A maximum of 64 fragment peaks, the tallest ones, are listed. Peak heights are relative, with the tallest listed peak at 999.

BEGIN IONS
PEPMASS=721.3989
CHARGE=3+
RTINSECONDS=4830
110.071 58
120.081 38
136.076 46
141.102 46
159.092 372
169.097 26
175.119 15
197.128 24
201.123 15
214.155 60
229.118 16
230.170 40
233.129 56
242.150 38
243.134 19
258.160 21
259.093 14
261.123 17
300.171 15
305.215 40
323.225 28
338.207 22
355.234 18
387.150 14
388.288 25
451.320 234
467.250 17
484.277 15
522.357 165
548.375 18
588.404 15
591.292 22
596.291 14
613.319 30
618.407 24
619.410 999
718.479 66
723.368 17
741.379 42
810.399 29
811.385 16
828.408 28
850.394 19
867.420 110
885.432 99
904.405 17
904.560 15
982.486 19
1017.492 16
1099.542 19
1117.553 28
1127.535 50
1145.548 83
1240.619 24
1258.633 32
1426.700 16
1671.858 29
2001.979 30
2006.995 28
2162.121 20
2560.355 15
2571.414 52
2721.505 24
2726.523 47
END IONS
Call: QIIEEQSGPYIWVPAK[TMTpro]
Certainty: very strong, 99%
Modifications: a TMTpro tag on K16
Calculated mass: 2161.1744 Da
Precursor error: +0.2 ppm
Matched intensity: 82%
Bond coverage: 14 of 15
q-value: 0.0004
Observed mass: 2161.175 Da
Order taken from the database: Q1-I2
Labelled peaks: {"451.320": "y1", "522.357": "y2", "619.410": "y3", "718.479": "y4", "904.560": "y5", "242.150": "b2", "355.234": "b3", "484.277": "b4", "613.319": "b5", "741.379": "b6", "828.408": "b7", "885.432": "b8", "982.486": "b9", "1145.548": "b10", "1258.633": "b11", "338.207": "b3-NH3", "467.250": "b4-NH3", "596.291": "b5-NH3", "723.368": "b6-H2O", "810.399": "b7-H2O", "811.385": "b7-NH3", "867.420": "b8-H2O", "1127.535": "b10-H2O", "1240.619": "b11-H2O", "1426.700": "b12-H2O", "214.155": "a2", "1117.553": "a10", "141.102": "internal-PA-CO", "169.097": "internal-PA", "197.128": "internal-VP", "233.129": "internal-PY-CO", "243.134": "internal-IE", "259.093": "internal-EE", "261.123": "internal-PY", "300.171": "internal-IW", "387.150": "internal-EEQ", "136.076": "immonium Y", "159.092": "immonium W", "305.215": "tag ion"}

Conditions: The sample material stems from Rattus norvegicus. Sample details: material: hippocampus; time: young adult (8 weeks old at start); tmt mix: ethanol gavage and water gavage rats; fraction: 23. Protein digestion was performed with trypsin. Mass spectrometer used: Q Exactive HF.